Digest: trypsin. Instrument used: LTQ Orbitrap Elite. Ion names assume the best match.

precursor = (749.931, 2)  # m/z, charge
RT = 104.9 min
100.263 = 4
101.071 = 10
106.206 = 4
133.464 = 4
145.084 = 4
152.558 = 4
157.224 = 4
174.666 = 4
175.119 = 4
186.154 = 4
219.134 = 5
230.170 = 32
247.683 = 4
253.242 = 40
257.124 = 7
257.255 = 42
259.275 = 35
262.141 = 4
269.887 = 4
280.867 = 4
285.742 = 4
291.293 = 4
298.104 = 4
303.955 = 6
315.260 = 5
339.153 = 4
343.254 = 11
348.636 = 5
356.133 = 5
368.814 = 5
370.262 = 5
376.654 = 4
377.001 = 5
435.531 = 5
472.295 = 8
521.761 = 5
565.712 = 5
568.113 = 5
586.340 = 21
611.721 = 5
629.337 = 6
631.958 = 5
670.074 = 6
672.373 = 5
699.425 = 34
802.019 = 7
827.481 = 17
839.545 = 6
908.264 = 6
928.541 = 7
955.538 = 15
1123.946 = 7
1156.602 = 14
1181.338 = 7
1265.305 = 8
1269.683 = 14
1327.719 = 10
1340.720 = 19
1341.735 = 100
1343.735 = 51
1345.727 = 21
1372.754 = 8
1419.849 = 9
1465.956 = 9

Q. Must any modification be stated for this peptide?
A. Reportable modification: yes; a TMT 6/10/11-plex tag on the N-terminus.

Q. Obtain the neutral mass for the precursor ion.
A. Multiplying (m/z − 1.00728) by 2 gives a neutral mass of 1497.847 Da.

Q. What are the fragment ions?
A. 175.119 [y1], 672.373 [y5], 1156.602 [y9], 343.254 [b1], 472.295 [b2], 586.340 [b3], 699.425 [b4], 827.481 [b5], 955.538 [b6], 315.260 [a1], 101.071 [immonium Q], 230.170 [intact tag]

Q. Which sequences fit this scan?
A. [TMT6plex]-LENIQQLQQR, probability 99%

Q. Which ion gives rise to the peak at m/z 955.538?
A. The annotation at m/z 955.538 is b6, which stands for the first 6 residues (LENIQQ), charge 1+.